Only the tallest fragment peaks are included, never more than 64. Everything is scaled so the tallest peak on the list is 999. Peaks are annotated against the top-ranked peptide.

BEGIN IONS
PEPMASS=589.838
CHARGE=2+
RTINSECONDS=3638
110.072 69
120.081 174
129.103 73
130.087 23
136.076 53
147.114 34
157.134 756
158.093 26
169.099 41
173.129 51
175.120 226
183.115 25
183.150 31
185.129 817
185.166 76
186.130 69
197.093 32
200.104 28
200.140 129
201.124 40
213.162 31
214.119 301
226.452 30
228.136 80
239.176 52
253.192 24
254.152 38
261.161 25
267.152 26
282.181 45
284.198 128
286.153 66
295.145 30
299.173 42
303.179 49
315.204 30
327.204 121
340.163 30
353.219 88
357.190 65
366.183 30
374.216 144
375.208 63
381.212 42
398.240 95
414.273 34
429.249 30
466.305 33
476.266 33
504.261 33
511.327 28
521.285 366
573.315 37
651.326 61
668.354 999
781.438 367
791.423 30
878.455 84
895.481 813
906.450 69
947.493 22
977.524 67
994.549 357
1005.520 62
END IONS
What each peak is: 175.120 y1+ +R, 303.179 y2+ +Q, 374.216 y3+ +A, 521.285 y4+ +F, 668.354 y5+ +F, 781.438 y6+ +I, 895.481 y7+ +N, 994.549 y8+ +V, 185.129 b2+ +AL, 284.198 b3+ +V, 398.240 b4+ +N, 511.327 b5+ +I, 158.093 y1-NH3+, 286.153 y2-NH3+, 357.190 y3-NH3+, 504.261 y4-NH3+, 651.326 y5-NH3+, 878.455 y7-NH3+, 977.524 y8-NH3+, 381.212 b4-NH3+, 157.134 a2+, 185.166 LV-CO internal, 200.104 AQ internal, 200.140 NI-CO internal, 213.162 LV internal, 214.119 VN internal, 228.136 NI internal, 261.161 IF internal, 267.152 FF-CO internal, 295.145 FF internal, 327.204 LVN internal, 366.183 FFA internal, 120.081 imm(F)
Possible peptides:
1. ALVNIFFAQR (99%)
Mods: none; Formula: C56H87N15O13; Matched intensity: 83%; Backbone bonds with an ion: 8 of 9

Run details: The peptides result from digestion with trypsin. Fragmented using HCD.